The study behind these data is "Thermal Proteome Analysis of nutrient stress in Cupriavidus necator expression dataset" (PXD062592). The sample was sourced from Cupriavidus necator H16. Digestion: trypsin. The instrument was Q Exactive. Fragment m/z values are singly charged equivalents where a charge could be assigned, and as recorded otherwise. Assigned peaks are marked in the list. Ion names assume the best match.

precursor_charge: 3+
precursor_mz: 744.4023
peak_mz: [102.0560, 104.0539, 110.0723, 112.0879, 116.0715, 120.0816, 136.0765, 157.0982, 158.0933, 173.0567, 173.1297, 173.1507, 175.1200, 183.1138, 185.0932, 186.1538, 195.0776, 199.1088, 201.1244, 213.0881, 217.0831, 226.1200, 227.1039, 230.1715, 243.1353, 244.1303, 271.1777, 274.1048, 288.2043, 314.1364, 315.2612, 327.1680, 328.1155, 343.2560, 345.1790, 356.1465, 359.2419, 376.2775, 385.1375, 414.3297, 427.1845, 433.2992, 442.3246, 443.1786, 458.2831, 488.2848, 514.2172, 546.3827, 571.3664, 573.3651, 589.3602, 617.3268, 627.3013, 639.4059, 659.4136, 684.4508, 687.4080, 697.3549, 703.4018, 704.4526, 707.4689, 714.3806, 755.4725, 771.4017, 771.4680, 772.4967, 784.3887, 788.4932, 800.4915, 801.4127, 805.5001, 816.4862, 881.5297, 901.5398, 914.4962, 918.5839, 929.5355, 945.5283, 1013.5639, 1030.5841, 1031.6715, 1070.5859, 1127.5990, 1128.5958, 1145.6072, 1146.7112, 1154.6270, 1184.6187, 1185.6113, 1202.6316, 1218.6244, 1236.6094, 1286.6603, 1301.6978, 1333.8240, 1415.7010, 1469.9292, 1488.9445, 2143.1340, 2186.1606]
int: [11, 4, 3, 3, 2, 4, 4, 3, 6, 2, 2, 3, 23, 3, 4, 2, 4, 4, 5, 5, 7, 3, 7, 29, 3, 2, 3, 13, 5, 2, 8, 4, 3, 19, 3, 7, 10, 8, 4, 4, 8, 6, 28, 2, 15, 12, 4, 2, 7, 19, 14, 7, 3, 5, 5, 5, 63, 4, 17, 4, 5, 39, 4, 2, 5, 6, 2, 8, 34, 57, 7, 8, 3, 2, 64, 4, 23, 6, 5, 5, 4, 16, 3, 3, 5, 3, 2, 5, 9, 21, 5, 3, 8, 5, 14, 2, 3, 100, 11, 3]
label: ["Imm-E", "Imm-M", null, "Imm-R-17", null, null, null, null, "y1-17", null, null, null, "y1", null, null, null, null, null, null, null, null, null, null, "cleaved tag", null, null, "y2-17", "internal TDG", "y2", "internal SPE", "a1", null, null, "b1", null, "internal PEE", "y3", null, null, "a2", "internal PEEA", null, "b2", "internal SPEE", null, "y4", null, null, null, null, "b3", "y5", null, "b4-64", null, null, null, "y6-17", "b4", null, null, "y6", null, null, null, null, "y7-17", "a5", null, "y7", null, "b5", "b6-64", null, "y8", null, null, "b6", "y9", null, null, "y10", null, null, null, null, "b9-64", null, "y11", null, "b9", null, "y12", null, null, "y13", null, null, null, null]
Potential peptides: {"[TMT6plex]-LVM[Oxidation]NIETDGVISPEEAIR": "strong, 90%"}
PTMs: a TMT 6/10/11-plex tag on the N-terminus and oxidation on M3
Intensity explained: 49%
Bonds covered: 17 of 17
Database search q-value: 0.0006
Stretches of unproven order: none